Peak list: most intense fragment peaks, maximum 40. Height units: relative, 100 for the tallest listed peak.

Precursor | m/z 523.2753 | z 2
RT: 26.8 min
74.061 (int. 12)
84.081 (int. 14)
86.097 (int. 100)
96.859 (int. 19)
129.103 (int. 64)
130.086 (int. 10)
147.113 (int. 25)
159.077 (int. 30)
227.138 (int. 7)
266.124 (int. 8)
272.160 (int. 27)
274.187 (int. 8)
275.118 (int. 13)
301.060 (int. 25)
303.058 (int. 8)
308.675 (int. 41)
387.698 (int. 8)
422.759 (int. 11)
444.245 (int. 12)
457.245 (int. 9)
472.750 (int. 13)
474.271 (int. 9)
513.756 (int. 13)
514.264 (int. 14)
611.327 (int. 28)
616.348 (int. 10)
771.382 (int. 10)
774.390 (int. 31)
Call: TGLYHQAQK, probability 99%
Modifications: none
Molecular formula: C46H72N14O14
Calculated mass: 1044.5352 Da
Precursor mass error: +0.8 ppm
Matched intensity: 73%
Bonds covered: 7 of 8
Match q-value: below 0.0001
Ion assignments: a1 74.06, imm. K-NH3 84.08, imm. L/I 86.10, y1-H2O 129.10, y1-NH3 130.09, y1 147.11, b2 159.08, int HQ 266.12, b3 272.16, y6^2 387.70, y7^2 444.25, y4-NH3 457.25, y8^2 472.75, y4 474.27, p-H2O^2 514.26, y5 611.33, b7 771.38, y6 774.39

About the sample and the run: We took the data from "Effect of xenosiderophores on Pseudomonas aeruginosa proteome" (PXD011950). Source organism: Pseudomonas aeruginosa PAO1. Sample details: strain: PAO1; material: cell lysate; medium: iron-starvation medium. Digest: trypsin. The mass spectrometer was Q Exactive.